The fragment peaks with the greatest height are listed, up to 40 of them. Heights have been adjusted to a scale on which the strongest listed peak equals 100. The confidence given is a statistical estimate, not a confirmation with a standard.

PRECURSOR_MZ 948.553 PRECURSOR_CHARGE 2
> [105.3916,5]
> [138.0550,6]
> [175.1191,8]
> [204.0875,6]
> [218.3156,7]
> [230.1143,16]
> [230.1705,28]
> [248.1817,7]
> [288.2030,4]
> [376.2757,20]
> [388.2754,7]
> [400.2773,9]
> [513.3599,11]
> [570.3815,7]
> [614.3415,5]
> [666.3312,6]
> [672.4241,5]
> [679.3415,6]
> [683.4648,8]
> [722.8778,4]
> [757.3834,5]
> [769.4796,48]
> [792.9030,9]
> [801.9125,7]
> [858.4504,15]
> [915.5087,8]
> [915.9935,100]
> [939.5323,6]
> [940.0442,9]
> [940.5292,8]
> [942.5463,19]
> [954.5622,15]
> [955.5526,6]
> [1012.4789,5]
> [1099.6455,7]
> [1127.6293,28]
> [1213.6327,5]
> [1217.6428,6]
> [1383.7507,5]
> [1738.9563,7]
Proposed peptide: [TMT6plex]-GLLGLGSDGQPPAQK[TMT6plex]
Assignment confidence: 99%
PTMs: a TMT 6/10/11-plex tag on the N-terminus and a TMT 6/10/11-plex tag on K15 | Monoisotopic mass: 1895.0882 Da | From protein: Major vault protein (Mvp, Q62667) | Neutral mass: 1895.091 Da | Residues whose order the peaks leave open: G1-L2, G6-D8, G9-Q10, P12-Q14
Identified fragments:
| m/z | ion |
|---|---|
| 376.2757 | y1 |
| 672.4241 | y4 |
| 769.4796 | y5 |
| 954.5622 | y7 |
| 1213.6327 | y10 |
| 1383.7507 | y12 |
| 400.2773 | b2 |
| 513.3599 | b3 |
| 570.3815 | b4 |
| 683.4648 | b5 |
| 942.5463 | b8 |
| 1127.6293 | b10 |
| 940.0442 | precursor-NH3^2 |
| 230.1705 | whole tag |

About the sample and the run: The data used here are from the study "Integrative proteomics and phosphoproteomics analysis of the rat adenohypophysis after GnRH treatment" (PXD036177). The biological material was derived from Rattus norvegicus. The sample: material: adenohypophysis; multiplexed conditions: negative control and GnRH (gonadorelin) treated. Peptides were generated by digestion with trypsin. These are HCD spectra acquired on Q Exactive HF.